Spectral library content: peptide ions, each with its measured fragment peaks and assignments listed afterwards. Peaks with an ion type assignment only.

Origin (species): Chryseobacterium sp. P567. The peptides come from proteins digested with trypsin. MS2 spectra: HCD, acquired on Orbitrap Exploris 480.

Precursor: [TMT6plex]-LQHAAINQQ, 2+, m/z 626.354
```text
110.071,12.3 [H immonium];
147.076,6.8 [y1];
209.103,2.3 [internal HA];
230.170,7.6 [whole tag];
243.108,13.8 [internal NQ];
257.124,14.3 [y2-H2O];
258.108,14.8 [y2-NH3];
275.135,3.0 [y2];
299.171,3.0 [internal AIN];
315.259,4.5 [a1];
340.208,75.1 [b4^2+];
343.254,8.2 [b1];
372.150,5.1 [y3-NH3];
375.726,100.0 [b5^2+];
389.179,2.8 [y3];
432.268,10.8 [b6^2+];
443.317,2.3 [a2];
471.313,32.6 [b2];
489.289,20.0 [b7^2+];
544.810,3.3 [b8-NH3^2+];
553.319,7.3 [b8^2+];
580.376,8.6 [a3];
608.371,27.8 [b3];
651.414,7.4 [a4];
679.408,36.0 [b4];
722.449,5.0 [a5];
750.445,50.9 [b5];
835.531,3.8 [a6];
863.528,17.3 [b6];
977.566,14.7 [b7]
```
ID confidence: 99%

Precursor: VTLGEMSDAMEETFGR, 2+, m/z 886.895
```text
112.087,3.5 [R-NH3 immonium];
120.081,7.5 [F immonium];
143.118,3.6 [internal LG-CO];
158.092,4.1 [y1-NH3];
159.076,5.1 [internal GE-CO];
171.113,14.4 [internal LG];
173.128,29.7 [a2];
175.119,17.2 [y1];
183.113,35.7 [b2-H2O];
187.071,16.3 [internal GE];
187.144,24.0 [internal TL-CO];
197.128,4.8 [internal TL-H2O];
201.123,36.1 [b2];
215.114,4.3 [y2-NH3];
215.139,15.9 [internal TL];
232.140,12.9 [y2];
261.089,6.8 [internal EM];
272.160,14.0 [internal TLG];
296.196,16.3 [b3-H2O];
300.155,22.3 [internal LGE];
318.112,10.4 [internal GEM];
334.107,3.7 [internal MSD];
371.229,5.6 [b4];
379.208,12.3 [y3];
401.202,13.2 [internal TLGE];
405.143,6.7 [internal GEMS];
480.256,25.5 [y4];
482.260,4.7 [b5-H2O];
500.272,3.7 [b5];
609.298,28.9 [y5];
738.340,24.9 [y6];
869.380,37.1 [y7];
940.417,85.1 [y8];
1055.444,44.4 [y9];
1124.459,7.6 [y10-H2O];
1142.477,100.0 [y10];
1255.516,6.3 [y11-H2O];
1273.517,70.9 [y11];
1384.545,5.3 [y12-H2O];
1402.557,20.4 [y12];
1441.569,8.0 [y13-H2O];
1459.582,72.2 [y13];
1572.663,21.1 [y14]
```
ID confidence: 99%

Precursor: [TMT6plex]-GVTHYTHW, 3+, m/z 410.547
```text
110.071,100.0 [H immonium];
136.076,13.7 [Y immonium];
159.092,30.0 [W immonium];
205.097,5.7 [y1];
211.119,5.5 [internal TH-CO];
230.170,7.1 [whole tag];
239.114,6.6 [internal TH];
287.192,6.5 [b1];
301.130,2.0 [internal HY];
303.682,2.0 [b4-H2O^2+];
312.687,10.7 [b4^2+];
324.146,1.9 [y2-H2O];
342.156,9.1 [y2];
358.265,8.7 [a2];
372.166,1.7 [y5^2+];
384.166,3.0 [internal THY-H2O];
386.260,16.9 [b2];
394.219,2.8 [b5^2+];
402.177,4.3 [internal THY];
435.737,4.4 [b6-H2O^2+];
443.205,2.3 [y3];
444.742,2.7 [b6^2+];
459.313,4.0 [a3];
469.296,6.2 [b3-H2O];
487.308,24.0 [b3];
596.372,3.7 [a4];
606.267,3.2 [y4];
624.366,12.6 [b4];
759.434,1.9 [a5];
787.429,5.3 [b5];
870.468,3.4 [b6-H2O];
888.479,3.0 [b6]
```
ID confidence: 99%

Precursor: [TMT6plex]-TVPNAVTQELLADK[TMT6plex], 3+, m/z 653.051
```text
230.170,54.8 [whole tag];
329.183,10.7 [internal VTQ];
359.156,16.6 [internal TQE];
376.275,100.0 [y1];
430.285,30.0 [b2];
491.302,32.6 [y2];
562.338,62.8 [y3];
641.381,26.1 [b4];
675.427,34.8 [y4];
712.418,59.2 [b5];
788.506,12.9 [y5];
811.485,43.5 [b6];
912.534,12.4 [b7];
1169.634,9.2 [b9]
```
ID confidence: 99%

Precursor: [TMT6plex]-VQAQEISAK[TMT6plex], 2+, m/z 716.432
```text
230.170,100.0 [whole tag];
301.244,23.5 [a1];
329.239,40.5 [b1];
376.276,31.6 [y1];
447.314,17.6 [y2];
457.297,31.8 [b2];
500.340,5.9 [a3];
528.336,15.8 [b3];
534.345,28.7 [y3];
628.398,6.2 [a4];
647.430,21.7 [y4];
656.394,17.4 [b4];
707.429,6.3 [prec-H2O^2+];
707.921,21.6 [prec-NH3^2+];
757.438,7.5 [a5];
776.471,16.4 [y5];
785.434,28.2 [b5];
898.519,17.0 [b6];
904.528,12.8 [y6];
975.568,18.3 [y7];
985.550,16.1 [b7];
1056.588,7.7 [b8];
1086.597,7.4 [y8-NH3];
1103.625,31.2 [y8]
```
ID confidence: 99%

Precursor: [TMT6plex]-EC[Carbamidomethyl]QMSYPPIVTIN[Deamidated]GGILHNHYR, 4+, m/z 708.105
```text
110.071,18.8 [H immonium];
136.076,100.0 [Y immonium];
175.119,12.5 [y1];
183.149,47.0 [internal PI-CO];
195.113,7.9 [internal PP];
201.123,5.4 [internal VT];
211.144,39.3 [internal PI];
230.170,8.1 [whole tag];
308.197,18.1 [internal PPI];
310.212,13.5 [internal PIV];
338.182,7.6 [y2];
343.162,6.5 [internal IN[Deamidated]GG];
359.212,9.9 [b1];
363.675,11.5 [y5^2+];
407.265,18.2 [internal PPIV];
411.260,9.6 [internal PIVT];
420.217,5.9 [y6^2+];
475.241,11.2 [y3];
508.313,9.0 [internal PPIVT];
519.243,16.9 [b2];
533.780,15.9 [y9^2+];
568.977,6.4 [y15^3+];
589.283,26.2 [y4];
591.294,24.5 [y10^2+];
601.328,30.9 [y16^3+];
619.306,9.1 [a3];
647.301,47.9 [b3];
647.836,12.1 [y11^2+];
698.360,16.6 [y12^2+];
726.342,32.2 [y5];
747.893,20.5 [y13^2+];
750.346,7.8 [a4];
778.341,30.5 [b4];
837.377,12.6 [a5];
839.426,17.5 [y6];
847.362,54.2 [b5-H2O];
852.960,13.4 [y15^2+];
865.373,68.5 [b5];
901.487,22.2 [y16^2+];
1000.441,26.2 [a6];
1009.534,5.2 [y8];
1010.425,16.0 [b6-H2O];
1028.436,42.9 [b6];
1066.553,33.8 [y9];
1164.555,6.2 [y10-NH3];
1181.580,51.0 [y10];
1294.665,13.3 [y11];
1395.712,15.5 [y12];
1494.784,7.6 [y13]
```
ID confidence: 99%